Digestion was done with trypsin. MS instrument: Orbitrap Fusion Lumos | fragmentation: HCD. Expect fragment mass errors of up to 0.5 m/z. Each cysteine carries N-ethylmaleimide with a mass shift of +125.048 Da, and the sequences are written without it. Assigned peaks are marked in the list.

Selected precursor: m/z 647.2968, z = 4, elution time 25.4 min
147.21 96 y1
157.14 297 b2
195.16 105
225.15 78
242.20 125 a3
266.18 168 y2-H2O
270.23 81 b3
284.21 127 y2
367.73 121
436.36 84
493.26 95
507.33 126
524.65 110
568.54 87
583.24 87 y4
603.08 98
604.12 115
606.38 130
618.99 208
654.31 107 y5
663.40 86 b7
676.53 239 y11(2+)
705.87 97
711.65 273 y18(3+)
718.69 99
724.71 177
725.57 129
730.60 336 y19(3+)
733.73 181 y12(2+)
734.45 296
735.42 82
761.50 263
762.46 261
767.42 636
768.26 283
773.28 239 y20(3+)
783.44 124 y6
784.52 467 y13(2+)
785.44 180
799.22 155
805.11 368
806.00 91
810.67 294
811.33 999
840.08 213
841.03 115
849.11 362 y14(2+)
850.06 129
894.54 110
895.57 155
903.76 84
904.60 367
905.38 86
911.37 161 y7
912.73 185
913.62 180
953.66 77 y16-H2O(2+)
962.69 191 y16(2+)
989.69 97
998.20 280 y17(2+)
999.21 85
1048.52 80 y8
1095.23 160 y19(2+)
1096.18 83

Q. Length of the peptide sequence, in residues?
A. It contains 23 residues.

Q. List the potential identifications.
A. GVLQGHAVQETDDTSHQEAACHK [99%]

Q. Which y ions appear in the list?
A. y1, y2, y4, y5, y6, y7, y8, y11, y12, y13, y14, y16, y17, y18, y19 and y20.